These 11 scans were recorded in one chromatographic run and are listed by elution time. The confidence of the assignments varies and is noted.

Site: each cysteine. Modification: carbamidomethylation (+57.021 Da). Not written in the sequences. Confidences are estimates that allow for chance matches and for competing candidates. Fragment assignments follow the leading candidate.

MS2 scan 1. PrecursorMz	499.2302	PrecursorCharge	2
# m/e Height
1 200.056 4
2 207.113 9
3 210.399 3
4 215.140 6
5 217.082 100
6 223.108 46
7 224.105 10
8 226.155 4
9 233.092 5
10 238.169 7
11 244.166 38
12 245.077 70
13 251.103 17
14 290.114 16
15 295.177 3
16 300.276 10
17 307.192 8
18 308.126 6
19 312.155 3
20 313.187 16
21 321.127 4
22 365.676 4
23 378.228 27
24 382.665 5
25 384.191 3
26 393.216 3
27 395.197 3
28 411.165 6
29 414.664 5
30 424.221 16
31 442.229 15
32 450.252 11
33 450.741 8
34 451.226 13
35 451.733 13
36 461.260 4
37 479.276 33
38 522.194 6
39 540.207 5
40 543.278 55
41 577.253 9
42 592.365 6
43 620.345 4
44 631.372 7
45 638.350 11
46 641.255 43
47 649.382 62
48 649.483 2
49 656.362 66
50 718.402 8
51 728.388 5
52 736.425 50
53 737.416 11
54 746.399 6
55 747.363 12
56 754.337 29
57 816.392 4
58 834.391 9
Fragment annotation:
y7-H3PO4: 649.382
y8-H3PO4: 736.425
a2: 223.108
y5-H3PO4: 479.276
y4-H3PO4: 378.228
b2: 251.103
b3-H2O: 290.114
y7: 747.363
y8: 834.391
y5: 577.253
y3-H3PO4: 307.192
y2: 238.169
y6-H3PO4: 592.365
b3: 308.126
b2-H2O: 233.092
y8-H2O: 816.392
Top candidate: YSGLTAS(+79.97)SK(+4.03)
Match probability: 0.85
Runners-up: YSGLT(+79.97)ASSK(+4.03) (confidence 0.10); YSGLTASS(+79.97)K(+4.03) (confidence 0.05)
Same sequence; the site is what is uncertain.
Modified residues: phosphorylation on S7 and a SILAC label on K9
Precursor mass error: -0.9 ppm

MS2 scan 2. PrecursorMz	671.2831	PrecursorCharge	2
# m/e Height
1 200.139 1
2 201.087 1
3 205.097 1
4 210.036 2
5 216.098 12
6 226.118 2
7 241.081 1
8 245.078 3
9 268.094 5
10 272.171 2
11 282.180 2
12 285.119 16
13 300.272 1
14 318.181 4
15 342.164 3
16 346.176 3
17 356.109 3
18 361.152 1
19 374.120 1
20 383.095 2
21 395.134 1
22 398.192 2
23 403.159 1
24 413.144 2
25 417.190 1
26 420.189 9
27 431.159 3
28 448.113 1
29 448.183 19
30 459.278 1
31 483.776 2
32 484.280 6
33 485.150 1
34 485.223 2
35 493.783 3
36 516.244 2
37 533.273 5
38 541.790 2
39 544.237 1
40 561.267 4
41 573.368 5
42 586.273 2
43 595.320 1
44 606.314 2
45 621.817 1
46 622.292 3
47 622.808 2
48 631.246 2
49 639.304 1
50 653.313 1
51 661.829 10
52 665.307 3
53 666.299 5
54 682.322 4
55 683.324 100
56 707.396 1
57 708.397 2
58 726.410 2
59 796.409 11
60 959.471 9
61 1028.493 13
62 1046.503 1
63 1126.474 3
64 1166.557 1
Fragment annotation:
y6: 683.324
b4-H3PO4: 448.183
b3-H3PO4: 285.119
y9-H3PO4: 1028.493
b2: 216.098
y7: 796.409
y8: 959.471
y6-NH3: 666.299
b5-H3PO4: 561.267
y9: 1126.474
y6-H2O: 665.307
y6++: 342.164
p-H3PO4++: 622.292
b3: 383.095
y4: 485.223
y5: 586.273
y3: 398.192
Top candidate: SQS(+79.97)YIPTSGCR(+6.02)
Match probability: 0.98
Runners-up: none
Modified residues: phosphorylation on S3 and a heavy SILAC label on R11
Precursor mass error: -0.8 ppm

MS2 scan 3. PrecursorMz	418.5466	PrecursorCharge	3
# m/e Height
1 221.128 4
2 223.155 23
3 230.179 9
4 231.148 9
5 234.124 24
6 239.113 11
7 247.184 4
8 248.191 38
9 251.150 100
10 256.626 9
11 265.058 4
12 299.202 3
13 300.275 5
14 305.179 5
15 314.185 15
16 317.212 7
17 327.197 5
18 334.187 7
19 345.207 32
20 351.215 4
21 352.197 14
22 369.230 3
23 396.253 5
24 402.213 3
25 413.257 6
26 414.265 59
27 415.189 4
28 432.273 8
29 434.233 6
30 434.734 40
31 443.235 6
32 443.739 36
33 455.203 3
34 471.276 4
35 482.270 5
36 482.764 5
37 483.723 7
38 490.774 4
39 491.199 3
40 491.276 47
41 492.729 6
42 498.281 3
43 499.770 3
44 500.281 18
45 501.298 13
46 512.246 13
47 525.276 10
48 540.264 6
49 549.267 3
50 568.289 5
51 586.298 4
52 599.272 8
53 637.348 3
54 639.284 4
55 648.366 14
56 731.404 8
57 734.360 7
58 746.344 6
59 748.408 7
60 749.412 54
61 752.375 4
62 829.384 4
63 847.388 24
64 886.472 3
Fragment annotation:
y5-H3PO4++: 251.150
y4-H3PO4: 414.265
y7-H3PO4: 749.412
y2: 248.191
y8-H3PO4++: 443.739
y7: 847.388
y9-H3PO4++: 500.281
y6-H3PO4: 648.366
internal LHT: 352.197
y5-H3PO4: 501.298
y4: 512.246
internal HT: 239.113
y2-H2O: 230.179
y4++: 256.626
y5: 599.272
y3-H3PO4: 317.212
y8-H2O++: 483.723
internal LHT-H2O: 334.187
y9-H2O++: 540.264
y8++: 492.729
y6: 746.344
y7-H2O: 829.384
internal PS(+79.97): 265.058
y3: 415.189
b6-H2O: 637.348
y9++: 549.267
y8-H3PO4: 886.472
Top candidate: GVLHTFSPS(+79.97)PK(+4.03)
Match probability: 0.95
Runners-up: none
Modified residues: phosphorylation on S9 and a SILAC label on K11
Precursor mass error: +2.0 ppm

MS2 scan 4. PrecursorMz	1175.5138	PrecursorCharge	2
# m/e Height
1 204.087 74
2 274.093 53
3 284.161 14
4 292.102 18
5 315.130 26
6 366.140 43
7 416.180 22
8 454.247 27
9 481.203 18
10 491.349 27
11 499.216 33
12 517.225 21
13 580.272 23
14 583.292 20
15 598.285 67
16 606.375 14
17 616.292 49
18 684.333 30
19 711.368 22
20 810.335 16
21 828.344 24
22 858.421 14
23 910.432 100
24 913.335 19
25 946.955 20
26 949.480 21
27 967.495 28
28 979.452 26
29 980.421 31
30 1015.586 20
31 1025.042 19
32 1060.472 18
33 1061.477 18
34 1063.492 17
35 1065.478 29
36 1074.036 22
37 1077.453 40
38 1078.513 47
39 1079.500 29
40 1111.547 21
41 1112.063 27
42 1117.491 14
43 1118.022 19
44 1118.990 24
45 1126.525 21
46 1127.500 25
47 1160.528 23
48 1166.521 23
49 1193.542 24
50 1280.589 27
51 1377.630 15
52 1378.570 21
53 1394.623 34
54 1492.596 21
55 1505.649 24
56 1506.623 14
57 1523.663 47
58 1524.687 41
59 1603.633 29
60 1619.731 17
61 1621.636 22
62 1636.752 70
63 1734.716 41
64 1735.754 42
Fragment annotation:
y8: 910.432
y15-H3PO4: 1636.752
b7-H2O: 598.285
b7: 616.292
y10-H3PO4: 1078.513
y14-H3PO4: 1523.663
y15: 1734.716
y13-H3PO4: 1394.623
b6-H2O: 499.216
y6: 684.333
y14-H2O: 1603.633
y4: 454.247
y12-H3PO4: 1280.589
b4: 315.130
y9-H3PO4: 979.452
y11-H3PO4: 1193.542
p-H2O++: 1166.521
b8-H2O: 711.368
b5: 416.180
y14: 1621.636
y13: 1492.596
y12: 1378.570
b6: 517.225
p-H3PO4++: 1126.525
y5: 583.292
b9: 858.421
Top candidate: AAGDTTVIENSDVS(+79.97)PETESSEK(+4.03)
Match probability: 0.99
Runners-up: none
Modified residues: phosphorylation on S14 and a SILAC label on K22
Precursor mass error: +3.6 ppm

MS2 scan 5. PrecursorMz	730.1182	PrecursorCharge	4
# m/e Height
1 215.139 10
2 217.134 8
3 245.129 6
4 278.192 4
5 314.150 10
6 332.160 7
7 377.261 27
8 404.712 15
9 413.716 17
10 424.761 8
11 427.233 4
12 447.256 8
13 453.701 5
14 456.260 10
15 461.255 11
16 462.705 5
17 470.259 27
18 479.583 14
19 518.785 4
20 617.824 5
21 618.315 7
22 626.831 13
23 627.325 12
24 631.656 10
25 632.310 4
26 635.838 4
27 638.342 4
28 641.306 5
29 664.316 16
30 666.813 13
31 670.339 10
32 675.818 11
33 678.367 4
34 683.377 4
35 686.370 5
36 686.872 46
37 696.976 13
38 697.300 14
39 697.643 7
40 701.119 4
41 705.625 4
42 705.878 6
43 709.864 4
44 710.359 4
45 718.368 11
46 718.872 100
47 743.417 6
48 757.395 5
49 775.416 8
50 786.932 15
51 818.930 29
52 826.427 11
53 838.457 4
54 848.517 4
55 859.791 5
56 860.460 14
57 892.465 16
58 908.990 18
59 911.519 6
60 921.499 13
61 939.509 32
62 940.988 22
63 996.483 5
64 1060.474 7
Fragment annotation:
y12++: 718.872
y12-CH4SO++: 686.872
b8-H3PO4: 939.509
y14++: 818.930
y3: 377.261
b8-H3PO4++: 470.259
y16++: 940.988
y16-CH4SO++: 908.990
b7-H3PO4++: 413.716
y15++: 892.465
y14-CH4SO++: 786.932
y12+++: 479.583
y15-CH4SO++: 860.460
y10++: 626.831
b11-H2O++: 675.818
b7-H3PO4: 826.427
y11++: 670.339
a2: 215.139
internal PFS-H2O: 314.150
y7++: 424.761
internal PF-CO: 217.134
y13++: 775.416
internal PFS: 332.160
y10-NH3++: 618.315
p-H3PO4++++ iso1: 705.878
y13-CH4SO++: 743.417
internal PF: 245.129
y10-H2O++: 617.824
b7-H2O++: 453.701
b10++: 641.306
b7++: 462.705
y12-NH3++: 710.359
p-H3PO4++++: 705.625
y2: 278.192
y7: 848.517
y12-H2O++: 709.864
b11-H3PO4++: 635.838
y11-CH4SO++: 638.342
b10-H2O++: 632.310
b9-H3PO4++: 518.785
Top candidate: ELTNR(+6.02)HS(+79.97)LPFSLPSQM(+15.99)EPR(+6.02)PDVPR(+6.02)
Match probability: 0.65
Runners-up: ELT(+79.97)NR(+6.02)HSLPFSLPSQM(+15.99)EPR(+6.02)PDVPR(+6.02) (confidence 0.35)
Same sequence; the site is what is uncertain.

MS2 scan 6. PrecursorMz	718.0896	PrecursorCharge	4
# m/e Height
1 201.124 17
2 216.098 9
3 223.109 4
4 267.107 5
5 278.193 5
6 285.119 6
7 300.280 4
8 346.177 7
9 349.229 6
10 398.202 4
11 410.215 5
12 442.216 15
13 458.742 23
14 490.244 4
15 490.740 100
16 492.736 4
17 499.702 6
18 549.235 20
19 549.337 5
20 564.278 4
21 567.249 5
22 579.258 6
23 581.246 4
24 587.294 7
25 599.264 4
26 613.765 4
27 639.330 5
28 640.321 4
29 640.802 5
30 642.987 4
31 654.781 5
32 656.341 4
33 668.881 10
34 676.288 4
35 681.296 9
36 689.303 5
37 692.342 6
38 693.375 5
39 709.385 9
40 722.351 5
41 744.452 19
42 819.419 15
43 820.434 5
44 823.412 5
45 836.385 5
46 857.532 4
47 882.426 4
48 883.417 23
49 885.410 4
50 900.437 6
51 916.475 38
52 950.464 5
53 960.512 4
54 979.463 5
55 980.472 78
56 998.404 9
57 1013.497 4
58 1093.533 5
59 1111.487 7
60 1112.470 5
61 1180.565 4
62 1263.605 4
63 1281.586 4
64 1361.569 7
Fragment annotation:
y8++: 490.740
y8: 980.472
y8-CH4SO: 916.475
y8-CH4SO++: 458.742
y7: 883.417
b2: 201.124
y7-CH4SO: 819.419
y7++: 442.216
b12++: 681.296
internal NT: 216.098
b3-H2O: 346.177
b12: 1361.569
y7-CH4SO++: 410.215
y5: 639.330
b9-H3PO4: 950.464
b15-H2O++: 836.385
b12-H3PO4: 1263.605
y10: 1180.565
Top candidate: LSYPPHSVS(+79.97)PTDINTSLPPM(+15.99)SSFHR(+6.02)
Match probability: 0.70
Runners-up: LSYPPHS(+79.97)VSPTDINTSLPPM(+15.99)SSFHR(+6.02) (confidence 0.15)
Same sequence; the site is what is uncertain.

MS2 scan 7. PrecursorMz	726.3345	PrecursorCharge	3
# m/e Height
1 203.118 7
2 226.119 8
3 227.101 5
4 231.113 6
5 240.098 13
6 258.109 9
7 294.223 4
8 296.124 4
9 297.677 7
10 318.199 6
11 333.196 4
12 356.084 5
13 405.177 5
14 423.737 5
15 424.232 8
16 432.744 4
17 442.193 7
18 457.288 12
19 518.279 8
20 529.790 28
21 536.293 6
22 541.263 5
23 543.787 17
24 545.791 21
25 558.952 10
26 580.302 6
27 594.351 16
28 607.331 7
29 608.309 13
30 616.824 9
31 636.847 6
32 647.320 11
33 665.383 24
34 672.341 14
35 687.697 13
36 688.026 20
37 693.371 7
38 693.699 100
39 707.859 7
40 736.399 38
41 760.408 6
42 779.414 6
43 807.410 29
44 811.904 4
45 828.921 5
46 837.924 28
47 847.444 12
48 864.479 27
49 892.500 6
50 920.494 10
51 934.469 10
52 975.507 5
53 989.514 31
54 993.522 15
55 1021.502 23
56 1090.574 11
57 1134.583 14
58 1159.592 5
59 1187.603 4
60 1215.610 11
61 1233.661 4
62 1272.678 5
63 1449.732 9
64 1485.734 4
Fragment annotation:
y15++: 837.924
y9: 1021.502
y10: 1134.583
y7: 847.444
y5: 647.320
y8: 934.469
y13: 1449.732
b3-H3PO4: 258.109
y4: 518.279
y6: 760.408
y2: 318.199
b4-H3PO4: 405.177
y15-H2O++: 828.921
b3: 356.084
y11: 1233.661
Top candidate: S(+79.97)STFPQTDVLSSSLEAEHR(+6.02)
Match probability: 0.40
Runners-up: SS(+79.97)TFPQTDVLSSSLEAEHR(+6.02) (confidence 0.40); SST(+79.97)FPQTDVLSSSLEAEHR(+6.02) (confidence 0.15)
Same sequence; the site is what is uncertain.

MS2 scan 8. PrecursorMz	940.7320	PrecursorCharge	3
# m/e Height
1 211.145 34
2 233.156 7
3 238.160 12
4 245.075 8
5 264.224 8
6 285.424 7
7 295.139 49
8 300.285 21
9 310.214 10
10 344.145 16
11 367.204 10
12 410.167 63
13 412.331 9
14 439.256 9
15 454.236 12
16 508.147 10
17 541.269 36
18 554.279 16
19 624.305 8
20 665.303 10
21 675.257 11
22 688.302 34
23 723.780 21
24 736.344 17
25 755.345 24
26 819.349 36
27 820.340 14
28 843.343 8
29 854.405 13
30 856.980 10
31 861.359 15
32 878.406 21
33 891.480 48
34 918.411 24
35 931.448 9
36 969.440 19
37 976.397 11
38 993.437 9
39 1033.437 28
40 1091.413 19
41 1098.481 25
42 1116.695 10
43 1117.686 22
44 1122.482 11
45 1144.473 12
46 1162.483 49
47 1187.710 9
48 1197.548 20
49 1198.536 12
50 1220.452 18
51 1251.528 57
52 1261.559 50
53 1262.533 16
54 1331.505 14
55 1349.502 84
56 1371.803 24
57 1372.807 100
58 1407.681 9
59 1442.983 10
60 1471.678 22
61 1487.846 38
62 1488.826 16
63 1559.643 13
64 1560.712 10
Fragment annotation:
b11: 1349.502
y7++: 410.167
b11-H3PO4: 1251.528
y11: 1261.559
y10: 1162.483
y5: 541.269
y7: 819.349
y6: 688.302
internal PI: 211.145
y9: 1033.437
y10-CH4SO: 1098.481
y7-CH4SO: 755.345
y8: 918.411
y13: 1471.678
b12++: 723.780
b8-H3PO4: 878.406
y11-CH4SO: 1197.548
b9: 1091.413
y9-CH4SO: 969.440
b10: 1220.452
y13++: 736.344
internal PIVED: 554.279
internal VED: 344.145
b7: 861.359
b11-H2O: 1331.505
b13: 1559.643
y2: 238.160
y4: 454.236
y10-H2O: 1144.473
b10-H3PO4: 1122.482
b11++: 675.257
b8: 976.397
internal PIV: 310.214
y3: 367.204
b14-H3PO4: 1560.712
internal EPIV: 439.256
y13-CH4SO: 1407.681
b9-H3PO4: 993.437
internal ED: 245.075
b7-H2O: 843.343
y6-CH4SO: 624.305
Top candidate: R(+6.02)GTS(+79.97)LMEDDEEPIVEDVMM(+15.99)SSEGR(+6.02)
Match probability: 0.70
Runners-up: R(+6.02)GT(+79.97)SLMEDDEEPIVEDVMM(+15.99)SSEGR(+6.02) (confidence 0.30)
Same sequence; the site is what is uncertain.

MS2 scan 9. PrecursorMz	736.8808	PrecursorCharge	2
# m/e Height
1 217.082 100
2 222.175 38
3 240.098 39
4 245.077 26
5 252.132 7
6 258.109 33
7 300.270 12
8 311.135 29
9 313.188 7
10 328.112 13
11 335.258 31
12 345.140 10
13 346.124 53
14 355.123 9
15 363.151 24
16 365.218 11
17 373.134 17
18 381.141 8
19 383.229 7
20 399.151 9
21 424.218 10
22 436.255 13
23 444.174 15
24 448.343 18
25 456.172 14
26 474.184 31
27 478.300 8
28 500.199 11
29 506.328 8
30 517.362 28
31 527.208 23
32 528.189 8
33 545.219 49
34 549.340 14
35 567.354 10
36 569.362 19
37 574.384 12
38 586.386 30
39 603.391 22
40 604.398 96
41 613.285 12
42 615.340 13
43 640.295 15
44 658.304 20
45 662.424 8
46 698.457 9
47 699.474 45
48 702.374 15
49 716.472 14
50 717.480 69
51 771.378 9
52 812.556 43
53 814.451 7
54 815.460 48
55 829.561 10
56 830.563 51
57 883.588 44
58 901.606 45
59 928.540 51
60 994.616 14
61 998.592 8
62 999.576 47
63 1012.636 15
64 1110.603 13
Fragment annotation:
b2: 217.082
y6-H3PO4: 604.398
y7-H3PO4: 717.480
b3: 346.124
y8-H3PO4: 830.563
y8: 928.540
b5: 545.219
y7: 815.460
y9: 999.576
y9-H3PO4: 901.606
internal EQ-H2O: 240.098
y2: 222.175
internal EQ: 258.109
b4: 474.184
y3: 335.258
y5-H3PO4: 517.362
internal DE: 245.077
b5-H2O: 527.208
b6: 658.304
y4: 448.343
internal DEQ: 373.134
b6-H2O: 640.295
y6: 702.374
internal DEQA: 444.174
b4-H2O: 456.172
y10-NH3: 1110.603
y5: 615.340
b3-H2O: 328.112
internal DEQ-H2O: 355.123
b5-NH3: 528.189
internal QAL: 313.188
Top candidate: TDEQALLSS(+79.97)ILAK(+4.03)
Match probability: 0.98
Runners-up: none
Modified residues: phosphorylation on S9 and a SILAC label on K13
Precursor mass error: -0.2 ppm

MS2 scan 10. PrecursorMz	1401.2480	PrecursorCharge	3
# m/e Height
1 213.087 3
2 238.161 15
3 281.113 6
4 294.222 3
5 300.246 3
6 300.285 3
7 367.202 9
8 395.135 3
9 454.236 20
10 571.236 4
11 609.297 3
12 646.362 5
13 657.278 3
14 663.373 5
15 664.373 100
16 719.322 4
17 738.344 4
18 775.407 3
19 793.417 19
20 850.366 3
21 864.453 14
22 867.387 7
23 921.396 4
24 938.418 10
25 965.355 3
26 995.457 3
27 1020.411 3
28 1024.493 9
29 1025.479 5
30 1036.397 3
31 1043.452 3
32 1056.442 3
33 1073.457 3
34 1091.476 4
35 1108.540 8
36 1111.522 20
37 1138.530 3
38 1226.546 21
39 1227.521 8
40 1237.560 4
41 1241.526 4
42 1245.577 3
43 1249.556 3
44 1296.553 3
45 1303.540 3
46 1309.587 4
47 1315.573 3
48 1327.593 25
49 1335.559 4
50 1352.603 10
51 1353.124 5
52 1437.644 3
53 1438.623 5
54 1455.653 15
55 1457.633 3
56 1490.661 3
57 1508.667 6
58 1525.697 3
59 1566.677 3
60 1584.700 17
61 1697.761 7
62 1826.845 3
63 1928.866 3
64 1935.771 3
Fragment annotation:
y6: 664.373
y12: 1327.593
y11: 1226.546
y10: 1111.522
y4: 454.236
y7: 793.417
y14: 1584.700
y2: 238.161
y13: 1455.653
y8: 864.453
b13-H3PO4: 1352.603
b9-H3PO4: 938.418
y9: 1024.493
y3: 367.202
b11-H3PO4: 1108.540
b8-H3PO4: 867.387
y15: 1697.761
b15-H3PO4: 1508.667
y13-NH3: 1438.623
y6-H2O: 646.362
b12: 1335.559
b7-H3PO4: 738.344
internal PSQEE: 571.236
y12-H2O: 1309.587
y13-H2O++: 719.322
b12-H3PO4: 1237.560
b10-H3PO4: 995.457
b3: 395.135
y14-H2O: 1566.677
y19-H2O++: 1056.442
y16: 1826.845
y7-H2O: 775.407
y13-H2O: 1437.644
b9: 1036.397
y23-H3PO4++: 1249.556
b8: 965.355
b6-H3PO4: 609.297
Top candidate: NLS(+79.97)PSQEEAGLEDGVS(+79.97)GEISDTELEQTDSCAEPLSEGR(+6.02)
Match probability: 0.45
Runners-up: NLS(+79.97)PSQEEAGLEDGVSGEIS(+79.97)DTELEQTDSCAEPLSEGR(+6.02) (confidence 0.40); NLS(+79.97)PSQEEAGLEDGVSGEISDT(+79.97)ELEQTDSCAEPLSEGR(+6.02) (confidence 0.10)
Same sequence; the site is what is uncertain.

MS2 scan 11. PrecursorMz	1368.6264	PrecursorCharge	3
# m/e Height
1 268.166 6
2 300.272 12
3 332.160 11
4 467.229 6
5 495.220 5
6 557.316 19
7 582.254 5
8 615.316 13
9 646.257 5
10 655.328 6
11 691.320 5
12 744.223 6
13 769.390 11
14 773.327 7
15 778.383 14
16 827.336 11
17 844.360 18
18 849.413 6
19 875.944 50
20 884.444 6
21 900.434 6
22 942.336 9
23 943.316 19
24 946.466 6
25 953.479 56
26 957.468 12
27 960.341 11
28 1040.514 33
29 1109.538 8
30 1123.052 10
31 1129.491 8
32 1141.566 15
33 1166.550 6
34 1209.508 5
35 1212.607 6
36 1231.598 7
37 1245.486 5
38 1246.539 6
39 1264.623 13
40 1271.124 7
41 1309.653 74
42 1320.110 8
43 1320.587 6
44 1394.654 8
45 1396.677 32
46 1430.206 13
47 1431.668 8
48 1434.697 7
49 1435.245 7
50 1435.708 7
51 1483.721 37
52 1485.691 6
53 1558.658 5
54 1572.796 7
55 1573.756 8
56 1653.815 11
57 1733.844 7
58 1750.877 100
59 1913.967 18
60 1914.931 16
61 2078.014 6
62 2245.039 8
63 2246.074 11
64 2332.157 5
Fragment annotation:
y18: 1750.877
y13: 1309.653
y9: 953.479
y18++: 875.944
y15: 1483.721
y10: 1040.514
y14: 1396.677
y5: 557.316
b9-NH3: 943.316
y19: 1913.967
y11: 1141.566
internal PSFPVS: 615.316
y25++: 1264.623
y28++: 1430.206
y19++: 957.468
internal PSF: 332.160
y17: 1653.815
b9: 960.341
y7: 769.390
y22++: 1123.052
b9-H2O: 942.336
y18-NH3: 1733.844
y31++: 1572.796
y23++: 1166.550
y13++: 655.328
internal PGL: 268.166
y12: 1212.607
b7-NH3: 744.223
y23: 2332.157
b12: 1245.486
Top candidate: QSSASGY(+79.97)QAPSTPSFPVSPAYYPGLSSPATSPSPDSAAFR(+6.02)
Match probability: 0.65
Runners-up: QSS(+79.97)ASGYQAPSTPSFPVSPAYYPGLSSPATSPSPDSAAFR(+6.02) (confidence 0.10); QSSAS(+79.97)GYQAPSTPSFPVSPAYYPGLSSPATSPSPDSAAFR(+6.02) (confidence 0.10); QS(+79.97)SASGYQAPSTPSFPVSPAYYPGLSSPATSPSPDSAAFR(+6.02) (confidence 0.05)
Same sequence; the site is what is uncertain.

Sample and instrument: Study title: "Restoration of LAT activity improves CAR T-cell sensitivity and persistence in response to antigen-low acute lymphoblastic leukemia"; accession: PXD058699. Sample origin: Homo sapiens. Sample conditions: strain: Jurkat (CD22BBz CAR clone) co-incubated with NALM6; material: cells; time: 15 min co-incubation; extract: phosphopeptides (TiO2 and Fe-NTA enrichment); fraction: high pH fraction 5. enzyme=trypsin. Instrument and fragmentation method: Q Exactive HF-X, HCD.